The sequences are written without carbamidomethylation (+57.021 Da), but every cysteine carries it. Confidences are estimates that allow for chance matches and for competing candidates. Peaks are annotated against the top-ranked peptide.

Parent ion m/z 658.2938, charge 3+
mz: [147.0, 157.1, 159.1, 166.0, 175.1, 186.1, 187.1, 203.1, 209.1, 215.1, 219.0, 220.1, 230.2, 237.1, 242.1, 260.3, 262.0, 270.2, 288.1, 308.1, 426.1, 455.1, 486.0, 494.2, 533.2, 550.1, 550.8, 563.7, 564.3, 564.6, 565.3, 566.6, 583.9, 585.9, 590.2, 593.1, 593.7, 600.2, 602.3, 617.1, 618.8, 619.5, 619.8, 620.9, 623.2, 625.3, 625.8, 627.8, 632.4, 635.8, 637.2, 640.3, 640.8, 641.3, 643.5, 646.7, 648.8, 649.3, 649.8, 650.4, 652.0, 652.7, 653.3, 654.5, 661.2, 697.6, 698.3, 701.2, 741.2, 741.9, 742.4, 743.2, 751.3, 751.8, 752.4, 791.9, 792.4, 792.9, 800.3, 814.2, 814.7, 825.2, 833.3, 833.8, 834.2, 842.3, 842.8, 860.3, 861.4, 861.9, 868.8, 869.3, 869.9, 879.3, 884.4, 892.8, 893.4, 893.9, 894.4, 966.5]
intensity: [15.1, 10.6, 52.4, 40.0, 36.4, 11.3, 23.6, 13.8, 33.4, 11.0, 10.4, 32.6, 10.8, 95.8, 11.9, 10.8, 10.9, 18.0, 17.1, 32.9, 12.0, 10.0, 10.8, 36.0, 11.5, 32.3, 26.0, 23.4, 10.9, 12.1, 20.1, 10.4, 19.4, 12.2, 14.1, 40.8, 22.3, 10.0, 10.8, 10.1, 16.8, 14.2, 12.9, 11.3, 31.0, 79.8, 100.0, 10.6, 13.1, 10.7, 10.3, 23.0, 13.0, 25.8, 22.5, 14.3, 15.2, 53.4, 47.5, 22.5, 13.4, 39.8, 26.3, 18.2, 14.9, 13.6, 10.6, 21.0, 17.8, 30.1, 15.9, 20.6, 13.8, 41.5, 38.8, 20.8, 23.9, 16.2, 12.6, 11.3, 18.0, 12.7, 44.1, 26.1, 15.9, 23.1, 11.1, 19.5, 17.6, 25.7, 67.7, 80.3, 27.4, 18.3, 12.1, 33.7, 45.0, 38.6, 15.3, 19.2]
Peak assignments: 175.1 = y1 +R | 494.2 = y4 +GVY | 623.2 = y5 +E | 751.3 = y6 +K | 966.5 = y8 +SQ | 563.7 = y9++ +C | 701.2 = y11++ +CD | 751.8 = y12++ +T | 833.3 = y13++ +Y | 869.3 = y14++ +A | 625.3 = y15+++ +H | 237.1 = b2 +VH | 308.1 = b3 +A | 157.1 = y1-H2O | 209.1 = a2
Rank 1: VHAYTCDCSQKEGVYR
ID confidence: secure, 99%
Other contenders: none close
Elemental formula: C82H125N25O28S2; Precursor mass error: +1.4 ppm; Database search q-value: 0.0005; From protein: Epidermal retinol dehydrogenase 2 (SDR16C5, Q8N3Y7); Neutral mass: 1971.860 Da; Residues the ladder does not order: C6-D7, S9-Q10, G13-Y15

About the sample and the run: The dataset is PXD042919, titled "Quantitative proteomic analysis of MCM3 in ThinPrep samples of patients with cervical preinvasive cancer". The sample derives from Homo sapiens. The sample: material: cervical cytology cells (ThinPrep liquid-based sample); method: Orbitrap Fusion Lumos, DDA. Proteins were cut into peptides with trypsin. Fragments were measured at unit resolution, so match them within 0.5 m/z.